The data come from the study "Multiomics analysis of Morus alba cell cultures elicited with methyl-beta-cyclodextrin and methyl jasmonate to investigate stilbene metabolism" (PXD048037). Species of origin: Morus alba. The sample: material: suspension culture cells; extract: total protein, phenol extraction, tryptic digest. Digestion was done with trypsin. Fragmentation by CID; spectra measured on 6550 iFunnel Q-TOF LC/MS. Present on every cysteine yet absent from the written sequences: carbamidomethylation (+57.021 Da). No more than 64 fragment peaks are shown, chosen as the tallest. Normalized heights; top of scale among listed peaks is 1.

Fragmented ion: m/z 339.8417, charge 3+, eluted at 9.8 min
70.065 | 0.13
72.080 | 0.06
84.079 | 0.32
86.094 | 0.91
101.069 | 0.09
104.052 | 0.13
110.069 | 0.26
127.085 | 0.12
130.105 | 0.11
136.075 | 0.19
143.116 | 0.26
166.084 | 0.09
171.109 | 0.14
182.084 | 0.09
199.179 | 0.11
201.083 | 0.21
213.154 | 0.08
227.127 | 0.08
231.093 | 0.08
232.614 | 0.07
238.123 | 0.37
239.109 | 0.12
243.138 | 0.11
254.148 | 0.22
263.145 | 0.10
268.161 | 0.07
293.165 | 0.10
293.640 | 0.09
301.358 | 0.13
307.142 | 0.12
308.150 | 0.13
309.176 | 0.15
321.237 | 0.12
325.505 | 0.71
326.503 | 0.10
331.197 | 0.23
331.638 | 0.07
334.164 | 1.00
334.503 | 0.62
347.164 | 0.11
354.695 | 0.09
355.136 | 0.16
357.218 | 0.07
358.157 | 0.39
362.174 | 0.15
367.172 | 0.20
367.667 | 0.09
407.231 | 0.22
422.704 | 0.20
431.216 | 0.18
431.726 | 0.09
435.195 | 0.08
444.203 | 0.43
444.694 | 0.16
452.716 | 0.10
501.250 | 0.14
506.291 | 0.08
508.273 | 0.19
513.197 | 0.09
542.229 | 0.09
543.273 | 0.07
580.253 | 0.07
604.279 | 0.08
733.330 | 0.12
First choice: IK(carb)EEYHR, probability 0.40; alternatively (carb)-IKEEYHR, probability 0.35; alternatively anything else, probability 0.25
Too few site-determining ions to place the modification firmly.
Observed mass: 1016.503 Da
Peak identities (first sequence):
86.094	immonium L/I
110.069	immonium H
136.075	immonium Y
238.123	y3++
268.161	b2-NH3
293.640	y4-H2O++
334.164	precursor-NH3+++
358.157	y5-H2O++
367.172	y5++
444.203	y6-NH3++
452.716	y6++
543.273	b4
604.279	y4
733.330	y5